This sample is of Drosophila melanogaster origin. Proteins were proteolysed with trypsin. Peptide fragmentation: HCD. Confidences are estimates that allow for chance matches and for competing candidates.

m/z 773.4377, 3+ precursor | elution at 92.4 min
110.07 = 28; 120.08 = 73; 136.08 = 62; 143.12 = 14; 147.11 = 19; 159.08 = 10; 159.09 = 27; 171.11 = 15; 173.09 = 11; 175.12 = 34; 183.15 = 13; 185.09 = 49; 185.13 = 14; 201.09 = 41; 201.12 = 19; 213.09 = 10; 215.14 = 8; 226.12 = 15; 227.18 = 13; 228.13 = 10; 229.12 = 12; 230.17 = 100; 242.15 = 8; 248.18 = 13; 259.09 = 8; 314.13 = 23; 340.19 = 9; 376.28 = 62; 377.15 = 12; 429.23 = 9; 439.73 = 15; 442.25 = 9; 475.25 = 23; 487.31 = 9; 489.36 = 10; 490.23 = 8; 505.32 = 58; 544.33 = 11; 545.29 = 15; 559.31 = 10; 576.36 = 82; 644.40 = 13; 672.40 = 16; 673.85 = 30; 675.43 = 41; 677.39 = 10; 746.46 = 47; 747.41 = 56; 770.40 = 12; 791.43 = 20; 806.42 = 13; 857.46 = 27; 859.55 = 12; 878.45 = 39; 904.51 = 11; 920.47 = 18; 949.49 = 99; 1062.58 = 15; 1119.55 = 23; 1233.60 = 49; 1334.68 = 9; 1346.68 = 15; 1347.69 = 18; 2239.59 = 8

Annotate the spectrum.
y1 376.28 | y2 505.32 | y3 576.36 | y4 675.43 | y5 746.46 | y6 859.55 | b2 185.09 | b3 314.13 | b6 857.46 | b6^2 429.23 | b8 1119.55 | b9 1233.60 | b10 1346.68 | b10^2 673.85 | y2-18 487.31 | AVA internal 242.15 | FDN internal 377.15 | FDNI internal 490.23 | EGK[TMT6plex] internal 544.33 | GK[TMT6plex]FD internal 677.39 | Imm-F 120.08 | tag ion 230.17 | b10 iso1 1347.69

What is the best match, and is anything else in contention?
- [Acetyl]-AAEEGK[TMT6plex]FDNILLAVAEK[TMT6plex] | almost certain

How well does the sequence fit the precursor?
The error is -1.0 ppm relative to the theoretical m/z of 773.4384.

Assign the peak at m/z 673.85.
Ion b10^2 is the peak at m/z 673.85: the first 10 residues (AAEEGKFDNI), charge 2+.

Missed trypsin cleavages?
The enzyme failed to cut after K6, giving a count of 1.

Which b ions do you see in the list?
b2, b3, b6, b8, b9 and b10.